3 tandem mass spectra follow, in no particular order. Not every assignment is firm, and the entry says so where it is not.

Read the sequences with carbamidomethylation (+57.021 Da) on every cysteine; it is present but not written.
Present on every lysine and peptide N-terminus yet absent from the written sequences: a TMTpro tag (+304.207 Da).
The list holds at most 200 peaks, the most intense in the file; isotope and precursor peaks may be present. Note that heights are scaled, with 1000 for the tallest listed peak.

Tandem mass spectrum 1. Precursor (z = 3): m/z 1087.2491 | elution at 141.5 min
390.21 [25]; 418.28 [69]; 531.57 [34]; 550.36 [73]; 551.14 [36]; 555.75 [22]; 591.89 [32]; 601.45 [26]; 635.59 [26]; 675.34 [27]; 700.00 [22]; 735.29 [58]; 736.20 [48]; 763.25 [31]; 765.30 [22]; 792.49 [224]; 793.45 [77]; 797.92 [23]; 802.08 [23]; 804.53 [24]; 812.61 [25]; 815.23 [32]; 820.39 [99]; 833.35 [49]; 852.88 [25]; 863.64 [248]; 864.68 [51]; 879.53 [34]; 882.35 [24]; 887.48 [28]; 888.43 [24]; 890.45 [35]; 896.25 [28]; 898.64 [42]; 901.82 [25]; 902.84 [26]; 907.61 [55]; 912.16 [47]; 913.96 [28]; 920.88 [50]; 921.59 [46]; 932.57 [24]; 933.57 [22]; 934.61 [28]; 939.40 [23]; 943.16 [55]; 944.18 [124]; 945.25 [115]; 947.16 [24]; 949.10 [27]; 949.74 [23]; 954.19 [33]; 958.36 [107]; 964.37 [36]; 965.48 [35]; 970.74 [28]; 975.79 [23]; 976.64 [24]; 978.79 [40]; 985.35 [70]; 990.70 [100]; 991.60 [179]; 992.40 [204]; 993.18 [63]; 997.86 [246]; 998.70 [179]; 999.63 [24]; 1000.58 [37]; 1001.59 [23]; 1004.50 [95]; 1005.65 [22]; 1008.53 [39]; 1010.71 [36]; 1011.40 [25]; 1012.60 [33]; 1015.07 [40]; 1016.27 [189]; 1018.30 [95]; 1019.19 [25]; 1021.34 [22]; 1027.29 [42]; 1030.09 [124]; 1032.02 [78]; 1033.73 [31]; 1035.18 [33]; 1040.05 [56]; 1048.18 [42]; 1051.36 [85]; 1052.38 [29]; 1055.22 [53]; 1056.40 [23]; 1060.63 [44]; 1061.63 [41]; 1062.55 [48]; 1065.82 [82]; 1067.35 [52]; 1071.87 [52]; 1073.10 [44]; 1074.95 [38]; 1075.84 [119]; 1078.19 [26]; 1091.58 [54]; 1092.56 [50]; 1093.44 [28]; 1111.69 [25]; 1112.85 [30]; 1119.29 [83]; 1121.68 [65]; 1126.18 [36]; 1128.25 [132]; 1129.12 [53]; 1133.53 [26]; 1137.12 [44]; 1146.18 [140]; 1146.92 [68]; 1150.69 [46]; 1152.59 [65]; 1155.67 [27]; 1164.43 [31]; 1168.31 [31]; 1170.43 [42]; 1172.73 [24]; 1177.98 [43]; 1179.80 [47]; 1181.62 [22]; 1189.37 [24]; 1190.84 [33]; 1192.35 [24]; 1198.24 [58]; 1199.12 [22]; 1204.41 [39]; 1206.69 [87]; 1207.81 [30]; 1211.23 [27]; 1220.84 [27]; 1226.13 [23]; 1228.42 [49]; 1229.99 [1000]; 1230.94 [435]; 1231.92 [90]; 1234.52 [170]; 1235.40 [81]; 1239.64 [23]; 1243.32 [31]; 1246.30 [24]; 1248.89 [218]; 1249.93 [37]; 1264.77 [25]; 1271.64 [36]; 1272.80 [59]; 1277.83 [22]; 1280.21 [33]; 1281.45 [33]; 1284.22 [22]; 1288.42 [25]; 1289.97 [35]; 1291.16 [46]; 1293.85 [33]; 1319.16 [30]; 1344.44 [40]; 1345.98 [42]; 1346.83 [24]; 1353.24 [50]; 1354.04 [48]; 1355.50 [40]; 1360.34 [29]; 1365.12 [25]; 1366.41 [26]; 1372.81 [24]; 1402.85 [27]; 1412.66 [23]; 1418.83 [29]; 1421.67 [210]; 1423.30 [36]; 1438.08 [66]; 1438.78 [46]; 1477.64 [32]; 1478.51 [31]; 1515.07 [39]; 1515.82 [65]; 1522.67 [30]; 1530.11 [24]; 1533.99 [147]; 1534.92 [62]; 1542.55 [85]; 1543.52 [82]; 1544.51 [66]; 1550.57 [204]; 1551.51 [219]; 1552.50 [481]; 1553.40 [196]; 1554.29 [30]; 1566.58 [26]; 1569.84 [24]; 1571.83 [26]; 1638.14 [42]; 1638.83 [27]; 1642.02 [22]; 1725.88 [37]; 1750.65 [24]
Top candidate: ILGSETLATVEDSKDSPDLEIMMR isolated at M+1
Estimated confidence: 99%
Fragment annotation:
mz,ion
550.36,y4
792.49,y6
1004.50,y8
1091.58,y9
1206.69,y10
1638.83,y11
1725.88,y12
863.64,y12 2+
1421.67,y23 2+
418.28,b1
804.53,b5
1418.83,b11
1128.25,b16 2+
1234.52,b18 2+
1018.30,b14-H2O 2+
1075.84,b15-H2O 2+
1119.29,b16-H2O 2+
990.70,a7
1533.99,b23-H2O 2+ or b12
793.45,y6 isotope
1005.65,y8 isotope
1207.81,y10 isotope

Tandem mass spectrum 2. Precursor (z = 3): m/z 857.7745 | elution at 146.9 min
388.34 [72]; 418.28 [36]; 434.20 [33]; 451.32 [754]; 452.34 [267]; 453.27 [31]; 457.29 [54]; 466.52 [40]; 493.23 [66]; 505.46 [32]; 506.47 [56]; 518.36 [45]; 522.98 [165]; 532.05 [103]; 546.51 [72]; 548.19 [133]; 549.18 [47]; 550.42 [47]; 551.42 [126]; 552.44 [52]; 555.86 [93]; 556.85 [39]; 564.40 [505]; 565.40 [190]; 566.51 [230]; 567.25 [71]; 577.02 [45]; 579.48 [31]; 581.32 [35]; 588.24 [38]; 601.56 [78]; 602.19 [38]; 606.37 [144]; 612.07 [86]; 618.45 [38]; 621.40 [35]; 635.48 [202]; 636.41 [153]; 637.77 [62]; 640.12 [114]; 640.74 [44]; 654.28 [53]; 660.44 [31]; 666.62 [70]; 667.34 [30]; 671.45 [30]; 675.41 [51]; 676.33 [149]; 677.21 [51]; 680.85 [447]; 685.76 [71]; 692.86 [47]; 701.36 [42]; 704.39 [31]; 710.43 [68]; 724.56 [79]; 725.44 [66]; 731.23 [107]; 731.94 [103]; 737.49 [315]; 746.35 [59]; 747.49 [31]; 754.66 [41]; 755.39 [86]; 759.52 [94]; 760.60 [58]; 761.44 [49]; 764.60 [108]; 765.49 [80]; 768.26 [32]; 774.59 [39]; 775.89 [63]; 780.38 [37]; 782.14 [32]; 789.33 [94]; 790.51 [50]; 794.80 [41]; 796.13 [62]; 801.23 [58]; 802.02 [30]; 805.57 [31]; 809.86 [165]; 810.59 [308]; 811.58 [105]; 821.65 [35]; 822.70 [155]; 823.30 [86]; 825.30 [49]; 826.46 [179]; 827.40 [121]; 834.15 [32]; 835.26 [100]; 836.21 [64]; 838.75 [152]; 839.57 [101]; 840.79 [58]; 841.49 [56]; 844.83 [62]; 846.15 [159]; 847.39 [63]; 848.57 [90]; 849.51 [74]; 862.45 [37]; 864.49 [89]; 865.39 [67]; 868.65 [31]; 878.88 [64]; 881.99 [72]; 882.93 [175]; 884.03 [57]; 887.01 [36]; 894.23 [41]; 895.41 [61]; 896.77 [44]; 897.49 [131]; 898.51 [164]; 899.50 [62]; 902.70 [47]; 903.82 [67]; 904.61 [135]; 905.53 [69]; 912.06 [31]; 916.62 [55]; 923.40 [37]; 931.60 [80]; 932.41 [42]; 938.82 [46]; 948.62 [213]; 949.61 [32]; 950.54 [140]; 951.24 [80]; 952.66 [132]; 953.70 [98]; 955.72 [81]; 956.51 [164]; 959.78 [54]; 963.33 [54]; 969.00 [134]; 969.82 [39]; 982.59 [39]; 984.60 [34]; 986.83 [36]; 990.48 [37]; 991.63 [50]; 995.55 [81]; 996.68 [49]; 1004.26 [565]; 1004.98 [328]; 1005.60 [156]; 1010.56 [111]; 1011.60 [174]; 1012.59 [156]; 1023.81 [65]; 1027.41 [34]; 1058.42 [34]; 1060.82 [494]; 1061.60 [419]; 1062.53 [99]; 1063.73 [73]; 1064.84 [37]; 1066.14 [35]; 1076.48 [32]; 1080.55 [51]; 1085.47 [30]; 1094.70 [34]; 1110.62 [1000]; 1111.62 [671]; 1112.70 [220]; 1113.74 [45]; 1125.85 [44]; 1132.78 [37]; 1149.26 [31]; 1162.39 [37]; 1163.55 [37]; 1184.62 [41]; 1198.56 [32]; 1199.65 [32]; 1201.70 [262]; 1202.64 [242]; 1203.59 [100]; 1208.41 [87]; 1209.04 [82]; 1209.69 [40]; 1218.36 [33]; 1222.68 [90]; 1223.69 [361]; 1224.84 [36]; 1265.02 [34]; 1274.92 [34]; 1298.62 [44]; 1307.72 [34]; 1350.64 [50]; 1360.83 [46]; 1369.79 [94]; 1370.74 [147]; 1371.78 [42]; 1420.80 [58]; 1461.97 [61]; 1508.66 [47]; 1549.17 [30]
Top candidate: FVPLTSICFPDSLLQDEER isolated at M+1
Estimated confidence: 85%
Alternatives: something else (15%)
Fragment annotation:
mz,ion
548.19,y4
676.33,y5
789.33,y6
1201.70,y10
1508.66,y12
1010.56,y17 2+
551.42,b2
862.45,b5
1222.68,b8
1369.79,b9
835.26,b12 2+
549.18,y4 isotope
552.44,b2 isotope
677.21,y5 isotope
790.51,y6 isotope
1202.64,y10 isotope

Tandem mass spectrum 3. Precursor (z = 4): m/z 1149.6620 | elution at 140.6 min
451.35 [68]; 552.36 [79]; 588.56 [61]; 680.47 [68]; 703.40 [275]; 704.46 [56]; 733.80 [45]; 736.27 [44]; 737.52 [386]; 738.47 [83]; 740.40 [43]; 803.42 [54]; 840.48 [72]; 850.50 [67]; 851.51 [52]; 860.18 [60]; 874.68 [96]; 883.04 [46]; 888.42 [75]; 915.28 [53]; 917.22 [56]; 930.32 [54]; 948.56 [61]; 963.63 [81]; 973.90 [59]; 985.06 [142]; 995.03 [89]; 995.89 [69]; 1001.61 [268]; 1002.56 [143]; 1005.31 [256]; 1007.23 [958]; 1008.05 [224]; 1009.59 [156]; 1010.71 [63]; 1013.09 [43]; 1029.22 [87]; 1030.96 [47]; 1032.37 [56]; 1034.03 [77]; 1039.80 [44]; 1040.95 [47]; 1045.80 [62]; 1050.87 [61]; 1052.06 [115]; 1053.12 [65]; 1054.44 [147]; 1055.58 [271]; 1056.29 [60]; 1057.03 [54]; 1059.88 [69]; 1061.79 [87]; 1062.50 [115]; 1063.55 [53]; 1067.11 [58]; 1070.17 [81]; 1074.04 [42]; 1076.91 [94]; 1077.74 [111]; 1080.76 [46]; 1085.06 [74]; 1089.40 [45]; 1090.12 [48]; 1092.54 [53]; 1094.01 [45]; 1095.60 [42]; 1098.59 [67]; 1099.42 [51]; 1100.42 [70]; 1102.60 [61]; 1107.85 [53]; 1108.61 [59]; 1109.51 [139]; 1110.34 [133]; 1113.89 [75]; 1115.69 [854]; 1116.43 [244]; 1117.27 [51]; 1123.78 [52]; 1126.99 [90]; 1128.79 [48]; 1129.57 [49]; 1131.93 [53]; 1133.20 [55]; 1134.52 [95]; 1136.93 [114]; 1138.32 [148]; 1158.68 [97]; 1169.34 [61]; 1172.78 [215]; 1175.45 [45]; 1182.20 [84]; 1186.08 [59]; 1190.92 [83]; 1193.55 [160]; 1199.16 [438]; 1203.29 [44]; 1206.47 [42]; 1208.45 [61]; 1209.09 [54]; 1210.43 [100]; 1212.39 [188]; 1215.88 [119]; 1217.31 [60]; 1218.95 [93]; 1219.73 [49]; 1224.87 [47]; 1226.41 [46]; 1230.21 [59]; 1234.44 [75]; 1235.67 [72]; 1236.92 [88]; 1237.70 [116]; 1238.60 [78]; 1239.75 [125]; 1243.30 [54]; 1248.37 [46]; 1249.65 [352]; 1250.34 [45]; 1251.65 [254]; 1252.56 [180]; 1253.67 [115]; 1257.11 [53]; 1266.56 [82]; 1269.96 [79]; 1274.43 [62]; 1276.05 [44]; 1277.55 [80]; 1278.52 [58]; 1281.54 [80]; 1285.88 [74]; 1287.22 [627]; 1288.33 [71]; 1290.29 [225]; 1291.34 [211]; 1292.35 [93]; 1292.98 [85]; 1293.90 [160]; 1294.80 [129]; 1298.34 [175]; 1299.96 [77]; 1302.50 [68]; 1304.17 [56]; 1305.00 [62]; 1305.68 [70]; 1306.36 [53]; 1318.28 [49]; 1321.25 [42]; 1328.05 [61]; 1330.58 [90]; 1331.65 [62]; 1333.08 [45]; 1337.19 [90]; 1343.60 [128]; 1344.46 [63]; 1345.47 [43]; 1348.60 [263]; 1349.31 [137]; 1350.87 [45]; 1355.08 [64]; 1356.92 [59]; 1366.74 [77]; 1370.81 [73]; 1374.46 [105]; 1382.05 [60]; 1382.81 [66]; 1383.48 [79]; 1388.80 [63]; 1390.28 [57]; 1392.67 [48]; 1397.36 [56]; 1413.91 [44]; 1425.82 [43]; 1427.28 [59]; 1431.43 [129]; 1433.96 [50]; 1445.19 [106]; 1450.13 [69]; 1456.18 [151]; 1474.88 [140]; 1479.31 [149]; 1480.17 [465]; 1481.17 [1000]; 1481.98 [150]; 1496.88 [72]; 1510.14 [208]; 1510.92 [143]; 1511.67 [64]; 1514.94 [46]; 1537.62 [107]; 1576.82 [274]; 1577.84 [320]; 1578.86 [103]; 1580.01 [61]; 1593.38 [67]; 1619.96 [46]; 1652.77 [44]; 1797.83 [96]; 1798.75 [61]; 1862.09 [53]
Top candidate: GLLDQGIPSKELENLQELKPLDQCLIGQTK isolated at M+1
Estimated confidence: 55%
Alternatives: GLLDQGIPSKELENLQ(deam)ELKPLDQCLIGQTK (15%); GLLDQGIPSKELEN(deam)LQELKPLDQCLIGQTK (10%); something else (20%)
Fragment annotation (top candidate):
mz,ion
451.35,y1
552.36,y2
680.47,y3
737.52,y4
850.50,y5
963.63,y6
1251.65,y8
1366.74,y9
1576.82,y11
1005.31,y12 2+
1061.79,y13 2+
1797.83,y23 2+
1199.16,y23 3+
1298.34,y26 3+
703.40,b4
888.42,b6
1001.61,b7
1098.59,b8
995.03,b13 2+
1052.06,b14 2+
1172.78,b16 2+
1293.90,b18 2+
1510.14,b19 2+
1007.23,b19 3+
1115.69,b22 3+
1287.22,b26 3+
704.46,b4 isotope
738.47,y4 isotope
1002.56,b7 isotope
1099.42,b8 isotope
1252.56,y8 isotope
1577.84,y11 isotope

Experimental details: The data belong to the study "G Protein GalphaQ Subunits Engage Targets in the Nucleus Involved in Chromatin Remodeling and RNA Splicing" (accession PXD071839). Organism of origin: Homo sapiens. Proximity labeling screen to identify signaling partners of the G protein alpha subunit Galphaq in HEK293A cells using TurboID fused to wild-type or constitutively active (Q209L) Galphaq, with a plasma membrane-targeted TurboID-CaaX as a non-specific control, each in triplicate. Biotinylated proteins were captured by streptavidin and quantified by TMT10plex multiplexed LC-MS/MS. Conditions of this sample: strain: HEK293A; material: cells; extract: streptavidin pulldown of biotinylated proteins; multiplexed conditions: Galphaq(Q209L)-TurboID, Galphaq(wild type)-TurboID, TurboID-CaaX control. Digestion was done with trypsin. Peptides were fragmented with CID and the spectra were recorded on Orbitrap Fusion. Fragment m/z values are accurate only to about 0.5.